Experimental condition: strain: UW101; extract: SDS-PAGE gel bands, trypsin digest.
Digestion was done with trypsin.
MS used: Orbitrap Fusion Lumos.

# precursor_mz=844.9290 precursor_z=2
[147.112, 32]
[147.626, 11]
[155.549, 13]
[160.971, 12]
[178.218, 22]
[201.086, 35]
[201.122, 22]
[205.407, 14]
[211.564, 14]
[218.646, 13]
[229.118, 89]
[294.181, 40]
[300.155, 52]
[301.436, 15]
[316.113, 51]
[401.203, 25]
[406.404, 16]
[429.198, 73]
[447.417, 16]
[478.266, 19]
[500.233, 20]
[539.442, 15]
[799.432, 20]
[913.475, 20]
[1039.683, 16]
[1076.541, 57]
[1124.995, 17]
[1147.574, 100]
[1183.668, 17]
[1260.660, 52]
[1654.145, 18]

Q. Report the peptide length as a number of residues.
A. 14 amino acid residues.

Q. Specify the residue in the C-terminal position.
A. Lysine [K].

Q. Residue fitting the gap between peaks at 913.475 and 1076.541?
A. The interval measures 163.066 and matches tyrosine (Y), residue mass 163.063.

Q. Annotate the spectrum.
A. 147.112 y1 +K, 294.181 y2 +F, 799.432 y6, 913.475 y7 +N, 1076.541 y8 +Y, 1147.574 y9 +A, 1260.660 y10 +I, 229.118 b2 +ID, 300.155 b3 +A, 429.198 b4 +E, 201.122 a2, 401.203 a4, 201.086 AE internal, 316.113 DAE internal

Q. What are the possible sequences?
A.
1. IDAEIAYNKYDVFK | very high

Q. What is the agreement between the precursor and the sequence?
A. theoretical_mz=844.9301; error=-1.4 ppm.